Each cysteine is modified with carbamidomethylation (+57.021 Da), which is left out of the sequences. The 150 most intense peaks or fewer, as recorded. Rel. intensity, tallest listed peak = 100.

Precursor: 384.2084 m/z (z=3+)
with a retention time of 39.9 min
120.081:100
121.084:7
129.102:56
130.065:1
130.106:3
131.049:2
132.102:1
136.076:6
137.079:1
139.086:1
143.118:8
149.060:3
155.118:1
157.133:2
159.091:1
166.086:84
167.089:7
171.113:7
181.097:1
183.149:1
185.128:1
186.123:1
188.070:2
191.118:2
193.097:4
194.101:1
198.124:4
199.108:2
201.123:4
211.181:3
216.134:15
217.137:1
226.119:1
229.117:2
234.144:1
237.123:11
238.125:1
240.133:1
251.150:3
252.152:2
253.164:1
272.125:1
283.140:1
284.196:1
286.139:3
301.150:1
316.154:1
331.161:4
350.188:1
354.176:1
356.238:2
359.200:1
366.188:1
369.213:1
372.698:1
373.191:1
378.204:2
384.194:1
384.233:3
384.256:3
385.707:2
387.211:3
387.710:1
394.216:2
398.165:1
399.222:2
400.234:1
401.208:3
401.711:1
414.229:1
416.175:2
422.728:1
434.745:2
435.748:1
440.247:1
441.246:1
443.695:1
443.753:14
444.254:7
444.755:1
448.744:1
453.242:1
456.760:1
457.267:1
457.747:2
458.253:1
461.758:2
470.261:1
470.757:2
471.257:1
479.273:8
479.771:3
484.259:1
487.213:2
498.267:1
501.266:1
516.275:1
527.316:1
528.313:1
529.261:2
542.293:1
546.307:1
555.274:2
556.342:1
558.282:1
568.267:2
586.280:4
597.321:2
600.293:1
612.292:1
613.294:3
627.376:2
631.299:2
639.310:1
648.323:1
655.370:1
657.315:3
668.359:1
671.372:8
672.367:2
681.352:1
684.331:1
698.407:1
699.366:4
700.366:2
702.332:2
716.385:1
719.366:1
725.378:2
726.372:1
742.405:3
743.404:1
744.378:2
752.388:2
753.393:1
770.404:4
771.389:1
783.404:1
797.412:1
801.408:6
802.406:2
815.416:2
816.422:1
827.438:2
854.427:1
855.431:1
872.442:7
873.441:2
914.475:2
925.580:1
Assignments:
- 166.086: y1 +F
- 237.123: y2 +A
- 216.134: b2 +SK
- 331.161: b3 +N[Deamidated]
- 516.275: b5 +GK
- 631.299: b6 +D
- 316.154: b6^2+
- 744.378: b7 +L
- 372.698: b7^2+
- 801.408: b8 +G
- 401.208: b8^2+
- 457.747: b9^2+ +L
- 198.124: b2-18
- 199.108: b2-17
- 498.267: b5-18
- 613.294: b6-18
- 783.404: b8-18
- 448.744: b9-18^2+
- 484.259: b10-18^2+
- 378.204: prec-18^3+
- 143.118: internal LG-28
- 157.133: internal LA-28
- 171.113: internal LG
- 185.128: internal LA
- 186.123: internal GK
- 201.123: internal DL-28
- 229.117: internal DL
- 284.196: internal LGL
- 286.139: internal DLG
- 301.150: internal KN[Deamidated]G
- 399.222: internal DLGL
- 416.175: internal N[Deamidated]GKD
- 120.081: immonium F
- 121.084: immonium F isotope
- 167.089: y1 isotope
- 217.137: b2 isotope
- 238.125: y2 isotope
- 401.711: b8^2+ isotope
- 458.253: b9^2+ isotope
- 802.406: b8 isotope
Assignment: SKN[Deamidated]GKDLGLAF
How sure: 0.99
PTMs: deamidation on N3; Chemical formula: C51H83N13O17; Monoisotopic mass: 1149.6030 Da; Error: +0.3 ppm; Bonds covered: 8 of 10; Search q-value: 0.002; Source protein: ATP-dependent RNA helicase DDX1 (DDX1, Q92499); Position in protein: 206-216; Protein's organism: Homo sapiens; Observed mass: 1149.603 Da

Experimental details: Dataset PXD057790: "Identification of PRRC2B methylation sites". Sample source (organism): Homo sapiens. The sample: strain: HEK 293T; extract: chymotrypsin digest. Peptides were generated by digestion with chymotrypsin. Spectra were acquired by HCD fragmentation; the instrument was Q Exactive.